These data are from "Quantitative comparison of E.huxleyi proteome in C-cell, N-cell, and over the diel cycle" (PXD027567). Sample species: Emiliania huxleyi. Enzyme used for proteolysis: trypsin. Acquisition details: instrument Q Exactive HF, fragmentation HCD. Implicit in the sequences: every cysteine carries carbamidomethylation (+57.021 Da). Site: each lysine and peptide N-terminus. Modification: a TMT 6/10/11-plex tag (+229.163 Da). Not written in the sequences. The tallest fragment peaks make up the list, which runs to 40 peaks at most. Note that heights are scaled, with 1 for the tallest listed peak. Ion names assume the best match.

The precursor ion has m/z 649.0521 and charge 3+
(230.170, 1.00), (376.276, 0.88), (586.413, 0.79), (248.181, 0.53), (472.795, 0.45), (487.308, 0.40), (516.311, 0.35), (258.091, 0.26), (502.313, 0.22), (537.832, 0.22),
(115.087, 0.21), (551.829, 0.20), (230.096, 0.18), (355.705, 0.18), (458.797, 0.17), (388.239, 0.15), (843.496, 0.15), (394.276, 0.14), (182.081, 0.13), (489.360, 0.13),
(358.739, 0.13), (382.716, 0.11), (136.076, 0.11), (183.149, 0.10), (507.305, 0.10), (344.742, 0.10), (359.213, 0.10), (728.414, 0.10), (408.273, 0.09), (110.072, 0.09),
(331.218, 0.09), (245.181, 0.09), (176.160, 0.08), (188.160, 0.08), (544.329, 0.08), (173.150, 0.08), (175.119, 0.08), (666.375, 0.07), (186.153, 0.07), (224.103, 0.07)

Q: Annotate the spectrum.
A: 376.276 = y1 +K, 489.360 = y2 +I, 245.181 = y2 2+, 586.413 = y3 +P, 843.496 = y5 +PC, 359.213 = b1 +E, 358.739 = b2 2+ +K, 408.273 = b3 2+ +V, 472.795 = b4 2+ +E, 516.311 = b5 2+ +S, 551.829 = b6 2+ +A, 507.305 = b5-H2O 2+, 331.218 = a1, 230.096 = int(PC-CO), 258.091 = int(PC), 230.170 = intact tag

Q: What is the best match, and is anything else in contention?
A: EKVESAPCPIK
Est. probability: 99%

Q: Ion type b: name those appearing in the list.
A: b1, b2, b3, b4, b5 and b6.

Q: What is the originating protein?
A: Uncharacterized protein (EMIHUDRAFT_415031, R1DMT6), residues 130 to 140 (not unique: other genes encoding it, 1).